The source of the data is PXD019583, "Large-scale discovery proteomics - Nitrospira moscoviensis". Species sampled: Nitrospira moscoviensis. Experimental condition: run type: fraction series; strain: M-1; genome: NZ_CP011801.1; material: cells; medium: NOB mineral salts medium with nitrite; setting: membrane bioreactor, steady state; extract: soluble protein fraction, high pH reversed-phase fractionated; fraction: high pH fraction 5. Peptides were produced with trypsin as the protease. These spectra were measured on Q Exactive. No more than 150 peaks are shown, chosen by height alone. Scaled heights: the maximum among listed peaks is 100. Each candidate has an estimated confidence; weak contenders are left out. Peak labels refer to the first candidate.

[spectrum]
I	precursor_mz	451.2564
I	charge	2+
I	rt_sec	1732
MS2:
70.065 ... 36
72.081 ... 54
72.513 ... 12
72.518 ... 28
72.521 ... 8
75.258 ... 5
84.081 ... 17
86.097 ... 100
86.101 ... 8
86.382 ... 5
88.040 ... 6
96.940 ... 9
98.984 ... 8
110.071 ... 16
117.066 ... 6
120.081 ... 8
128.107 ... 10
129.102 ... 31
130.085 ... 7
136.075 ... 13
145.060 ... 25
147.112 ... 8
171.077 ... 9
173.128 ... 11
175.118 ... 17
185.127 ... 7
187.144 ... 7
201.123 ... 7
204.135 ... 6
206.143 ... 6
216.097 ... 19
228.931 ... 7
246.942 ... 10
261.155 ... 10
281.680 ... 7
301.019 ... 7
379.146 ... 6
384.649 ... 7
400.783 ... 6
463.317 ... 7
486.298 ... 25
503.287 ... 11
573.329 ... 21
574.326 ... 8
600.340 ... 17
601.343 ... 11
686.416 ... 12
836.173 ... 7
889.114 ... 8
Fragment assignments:
70.07 → Imm-P
86.10 → Imm-L/I
117.07 → a2
145.06 → b2
175.12 → y1
216.10 → b3
486.30 → y4
573.33 → y5
686.42 → y6
Candidate peptides:
1. SGALSPLTR [99%]
Molecular formula: C38H68N12O13
Error: -5.1 ppm
Intensity explained: 37%
Bond coverage: 5 of 8
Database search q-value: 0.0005
From protein: PPM-type phosphatase domain-containing protein (NITMOv2_1451, A0A0K2GAA2)
Protein's organism: Nitrospira moscoviensis
Residues the ladder does not order: S1-G2, P6-T8